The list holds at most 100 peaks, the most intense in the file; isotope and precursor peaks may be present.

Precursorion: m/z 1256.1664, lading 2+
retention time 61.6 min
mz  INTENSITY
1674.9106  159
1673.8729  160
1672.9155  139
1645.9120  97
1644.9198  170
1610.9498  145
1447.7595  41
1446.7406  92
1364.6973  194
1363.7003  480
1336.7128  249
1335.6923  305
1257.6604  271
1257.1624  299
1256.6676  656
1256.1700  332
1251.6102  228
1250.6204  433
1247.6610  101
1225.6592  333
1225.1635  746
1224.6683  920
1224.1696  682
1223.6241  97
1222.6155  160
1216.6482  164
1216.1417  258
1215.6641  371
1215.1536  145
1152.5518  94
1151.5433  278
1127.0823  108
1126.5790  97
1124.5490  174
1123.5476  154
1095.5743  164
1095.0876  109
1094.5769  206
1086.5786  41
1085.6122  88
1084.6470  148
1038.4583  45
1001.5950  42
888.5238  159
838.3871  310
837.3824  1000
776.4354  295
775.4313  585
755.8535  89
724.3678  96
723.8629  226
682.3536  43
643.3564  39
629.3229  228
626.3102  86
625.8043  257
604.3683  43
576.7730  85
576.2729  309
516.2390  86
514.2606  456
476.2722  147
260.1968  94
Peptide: ELRDHADSNIVIM[Oxidation]LIGNKTDLK
Chance of being right: 98%
Calculated mass: 2510.3163 Da
Error: +0.8 ppm
Explained intensity: 70%
Observed mass: 2510.318 Da
Peak annotations: y2 = 260.1968 | y4 = 476.2722 | b4 = 514.2606 | y5 = 604.3683 | b11(2+) = 625.8043 | b11(2+) 13C = 626.3102 | b12(2+) = 682.3536 | y7 = 775.4313 | y7 13C = 776.4354 | b7 = 837.3824 | b7 13C = 838.3871 | y8 = 888.5238 | y9 = 1001.5950 | b9 = 1038.4583 | a10 = 1123.5476 | a10 13C = 1124.5490 | b20(2+) = 1126.5790 | b20(2+) 13C = 1127.0823 | b10 = 1151.5433 | b10 13C = 1152.5518 | a11 = 1222.6155 | a11 13C = 1223.6241 | precursor-CH4SO(2+) = 1224.1696 | precursor-CH4SO(2+) 13C = 1224.6683 | precursor-CH4SO(2+) 13C2 = 1225.1635 | precursor-CH4SO(2+) 13C3 = 1225.6592 | precursor-NH3(2+) = 1247.6610 | b11 = 1250.6204 | precursor(2+) = 1256.1700 | precursor(2+) 13C = 1256.6676 | precursor(2+) 13C2 = 1257.1624 | precursor(2+) 13C3 = 1257.6604 | b12 = 1363.7003 | b12 13C = 1364.6973 | b13-CH4SO = 1446.7406 | y15-CH4SO = 1610.9498

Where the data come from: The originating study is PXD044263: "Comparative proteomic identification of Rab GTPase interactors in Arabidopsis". Source species: Arabidopsis thaliana. Conditions of this sample: strain: Col-0; material: roots; treatment: naphthyl acetic acid; dose: 5 µM; time: 3 days after treatment (17 days growth); medium: 0.3x Murashige and Skoog, 1% sucrose, liquid; extract: anti-GFP co-immunoprecipitation of crosslinked microsomes. The proteins were cleaved with trypsin. Instrument for these spectra: Q Exactive.